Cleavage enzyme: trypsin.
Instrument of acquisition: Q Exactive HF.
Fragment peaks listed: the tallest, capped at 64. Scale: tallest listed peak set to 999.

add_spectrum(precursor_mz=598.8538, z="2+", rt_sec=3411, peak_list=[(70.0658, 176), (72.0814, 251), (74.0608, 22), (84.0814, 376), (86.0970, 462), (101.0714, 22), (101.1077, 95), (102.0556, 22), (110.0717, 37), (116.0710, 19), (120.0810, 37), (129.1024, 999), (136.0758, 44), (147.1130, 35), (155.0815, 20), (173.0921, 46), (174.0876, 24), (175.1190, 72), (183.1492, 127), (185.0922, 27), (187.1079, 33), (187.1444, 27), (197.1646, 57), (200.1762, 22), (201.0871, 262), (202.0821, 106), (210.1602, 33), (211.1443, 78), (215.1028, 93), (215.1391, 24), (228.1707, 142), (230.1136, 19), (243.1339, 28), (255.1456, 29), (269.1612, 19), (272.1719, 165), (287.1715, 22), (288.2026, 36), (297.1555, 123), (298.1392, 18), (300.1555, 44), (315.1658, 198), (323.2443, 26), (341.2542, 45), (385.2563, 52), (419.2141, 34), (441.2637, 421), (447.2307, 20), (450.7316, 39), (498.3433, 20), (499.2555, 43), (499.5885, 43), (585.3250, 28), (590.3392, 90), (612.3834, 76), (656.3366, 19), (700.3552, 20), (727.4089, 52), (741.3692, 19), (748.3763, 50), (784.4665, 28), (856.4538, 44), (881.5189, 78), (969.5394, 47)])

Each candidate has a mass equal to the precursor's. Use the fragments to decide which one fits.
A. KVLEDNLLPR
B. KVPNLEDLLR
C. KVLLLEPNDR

A, i.e. KVLEDNLLPR. Matched fragment ions of the b and y series: 11 for A, 4 for B and 5 for C.

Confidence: high
Annotation: 70.0658 = imm(P), 72.0814 = imm(V), 84.0814 = imm(K-NH3), 86.0970 = imm(L/I), 101.1077 = a1, 102.0556 = imm(E), 175.1190 = y1, 200.1762 = a2, 210.1602 = b2-H2O, 211.1443 = b2-NH3, 228.1707 = b2, 255.1456 = y2-NH3, 272.1719 = y2, 323.2443 = b3-H2O, 341.2542 = b3, 385.2563 = y3, 498.3433 = y4, 585.3250 = b5, 590.3392 = prec-NH3++, 612.3834 = y5, 727.4089 = y6, 856.4538 = y7, 969.5394 = y8